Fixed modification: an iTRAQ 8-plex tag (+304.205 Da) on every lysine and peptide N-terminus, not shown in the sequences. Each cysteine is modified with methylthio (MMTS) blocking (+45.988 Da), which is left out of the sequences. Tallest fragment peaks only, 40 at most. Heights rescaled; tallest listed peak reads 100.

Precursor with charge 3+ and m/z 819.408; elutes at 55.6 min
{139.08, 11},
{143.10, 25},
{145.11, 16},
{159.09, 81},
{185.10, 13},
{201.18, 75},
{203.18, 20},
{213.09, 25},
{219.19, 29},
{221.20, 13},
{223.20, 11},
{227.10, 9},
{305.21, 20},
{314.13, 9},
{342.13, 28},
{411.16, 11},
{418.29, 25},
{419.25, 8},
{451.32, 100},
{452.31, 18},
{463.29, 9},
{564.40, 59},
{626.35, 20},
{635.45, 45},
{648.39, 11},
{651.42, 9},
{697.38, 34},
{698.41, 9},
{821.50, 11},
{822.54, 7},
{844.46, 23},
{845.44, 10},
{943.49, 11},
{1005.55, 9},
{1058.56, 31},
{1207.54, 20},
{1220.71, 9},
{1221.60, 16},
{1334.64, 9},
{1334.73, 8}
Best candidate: TGYAFVDCPDESWALK (99%)
Calculated monoisotopic mass: 2455.2013 Da
Share of listed intensity explained: 48%
Cleavages seen: 10 of 15
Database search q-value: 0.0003
Protein match: Insulin-like growth factor 2 mRNA-binding protein 3 (IGF2BP3, O00425)
Stretches of unproven order: T1-G2, V6-D7, P9-S12
Peaks accounted for: y1 = 451.32, W immonium = 159.09, y2 = 564.40, y3 = 635.45, b4 = 697.38, b7 = 1058.56, b5 = 844.46, b8 = 1207.54, b3 = 626.35, y4 = 821.50, b2 = 463.29

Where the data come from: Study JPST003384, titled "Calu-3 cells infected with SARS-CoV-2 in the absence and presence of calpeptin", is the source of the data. The sample was prepared from Homo sapiens. Sample conditions: strain: Calu-3; material: cells. Digest: trypsin. Source instrument: TripleTOF 5600.